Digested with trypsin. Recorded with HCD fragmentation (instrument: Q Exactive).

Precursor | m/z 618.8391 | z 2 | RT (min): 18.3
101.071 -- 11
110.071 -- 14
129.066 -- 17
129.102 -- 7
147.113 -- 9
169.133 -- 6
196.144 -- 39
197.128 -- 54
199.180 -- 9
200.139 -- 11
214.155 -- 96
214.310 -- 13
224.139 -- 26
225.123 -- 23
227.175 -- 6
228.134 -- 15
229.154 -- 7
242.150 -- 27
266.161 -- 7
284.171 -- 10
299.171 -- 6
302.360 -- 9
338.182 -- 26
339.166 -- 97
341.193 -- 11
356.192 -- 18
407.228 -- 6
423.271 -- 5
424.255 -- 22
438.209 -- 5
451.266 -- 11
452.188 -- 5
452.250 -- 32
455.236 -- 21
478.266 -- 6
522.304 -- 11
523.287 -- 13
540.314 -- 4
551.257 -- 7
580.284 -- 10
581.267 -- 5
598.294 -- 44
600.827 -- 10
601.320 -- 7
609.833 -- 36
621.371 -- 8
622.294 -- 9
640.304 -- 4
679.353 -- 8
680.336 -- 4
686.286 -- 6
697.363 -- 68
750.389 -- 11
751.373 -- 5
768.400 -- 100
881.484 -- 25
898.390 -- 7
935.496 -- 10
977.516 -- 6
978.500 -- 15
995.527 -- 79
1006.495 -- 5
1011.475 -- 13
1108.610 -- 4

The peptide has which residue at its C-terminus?
Lysine, K.

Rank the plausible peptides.
QINLAVE[Methyl]NGHK (0.90)

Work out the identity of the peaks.
a1+: 101.071
imm(H): 110.071
y1-H2O+: 129.102
y1+: 147.113
int. IN-CO: 200.139
a2+: 214.155
b2-H2O+: 224.139
b2-NH3+: 225.123
int. IN: 228.134
b2+: 242.150
y2-H2O+: 266.161
y2+: 284.171
int. NLA: 299.171
b3-H2O+: 338.182
b3-NH3+: 339.166
y3+: 341.193
b3+: 356.192
y4-NH3+: 438.209
b4-H2O+: 451.266
int. E[Methyl]NGH: 452.188
b4-NH3+: 452.250
y4+: 455.236
b5-H2O+: 522.304
b5-NH3+: 523.287
b5+: 540.314
y5-H2O+: 580.284
y5-NH3+: 581.267
y5+: 598.294
prec-H2O++: 609.833
b6-H2O+: 621.371
y6-H2O+: 679.353
y6-NH3+: 680.336
y6+: 697.363
y7-H2O+: 750.389
y7-NH3+: 751.373
y7+: 768.400
y8+: 881.484
b9-H2O+: 935.496
y9-H2O+: 977.516
y9-NH3+: 978.500
y9+: 995.527
y10+: 1108.610

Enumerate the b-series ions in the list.
b2, b3 and b5.

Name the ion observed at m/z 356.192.
Identity of m/z 356.192: b3+ - the first 3 residues (QIN), charge 1+.

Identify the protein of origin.
Phasin family protein (JBK99_07260, A0AAN5Q3Q8), residues 76 to 86; the same sequence is also encoded elsewhere (other genes: 4).